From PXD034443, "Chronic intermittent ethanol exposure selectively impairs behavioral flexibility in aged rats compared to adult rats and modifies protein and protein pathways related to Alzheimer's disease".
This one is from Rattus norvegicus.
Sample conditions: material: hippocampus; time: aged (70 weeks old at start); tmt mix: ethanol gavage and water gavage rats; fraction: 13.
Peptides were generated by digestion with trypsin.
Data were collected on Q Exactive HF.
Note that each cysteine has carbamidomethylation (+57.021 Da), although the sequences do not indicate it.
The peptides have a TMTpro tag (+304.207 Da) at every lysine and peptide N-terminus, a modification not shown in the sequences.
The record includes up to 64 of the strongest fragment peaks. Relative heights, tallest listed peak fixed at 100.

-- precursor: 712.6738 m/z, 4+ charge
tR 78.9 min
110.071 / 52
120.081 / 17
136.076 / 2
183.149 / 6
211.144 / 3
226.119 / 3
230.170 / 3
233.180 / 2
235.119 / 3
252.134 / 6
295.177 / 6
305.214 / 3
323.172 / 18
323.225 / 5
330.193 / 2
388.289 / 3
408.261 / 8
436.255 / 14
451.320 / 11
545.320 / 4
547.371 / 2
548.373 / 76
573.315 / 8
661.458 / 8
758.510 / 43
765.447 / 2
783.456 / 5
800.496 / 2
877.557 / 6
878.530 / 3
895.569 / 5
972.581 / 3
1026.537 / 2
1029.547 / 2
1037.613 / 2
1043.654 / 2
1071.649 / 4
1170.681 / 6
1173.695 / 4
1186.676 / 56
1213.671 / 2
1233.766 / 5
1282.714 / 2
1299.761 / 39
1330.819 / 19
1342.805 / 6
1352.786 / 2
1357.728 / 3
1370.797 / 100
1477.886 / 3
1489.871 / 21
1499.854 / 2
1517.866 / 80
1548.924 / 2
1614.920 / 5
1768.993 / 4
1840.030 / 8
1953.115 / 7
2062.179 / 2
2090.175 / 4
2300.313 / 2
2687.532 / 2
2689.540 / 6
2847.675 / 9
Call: RPLEATVDLAFPPGALHPLPK (firm, 99%)
Monoisotopic mass: 2846.6668 Da
Precursor mass error: -0.2 ppm
Share of listed intensity explained: 89%
Bonds covered: 15 of 20
Source protein: Muscleblind-like protein 2 (Mbnl2, F2Z3T4)
Neutral mass: 2846.666 Da
Order taken from the database: R1-E4, A5-T6, P13-G14
Identified fragments: 110.071 imm H, 120.081 imm F, 183.149 int. PL-28, 211.144 int. PL, 226.119 int. PGA, 235.119 int. HP, 252.134 int. PPG, 305.214 intact tag, 323.172 int. PPGA, 436.255 int. PPGAL, 451.320 y1, 548.373 y2, 573.315 int. PPGALH, 661.458 y3, 758.510 y4, 800.496 b4, 895.569 y5, 972.581 b6, 1043.654 a7, 1071.649 b7, 1186.676 b8, 1233.766 y9, 1299.761 b9, 1330.819 y10, 1342.805 a10, 1352.786 b10-18, 1370.797 b10, 1477.886 y11, 1489.871 a11, 1499.854 b11-18, 1517.866 b11, 1548.924 y12, 1614.920 b12, 1768.993 b14, 1840.030 b15, 1953.115 b16, 2062.179 a17, 2090.175 b17, 2300.313 b19, 2847.675 precursor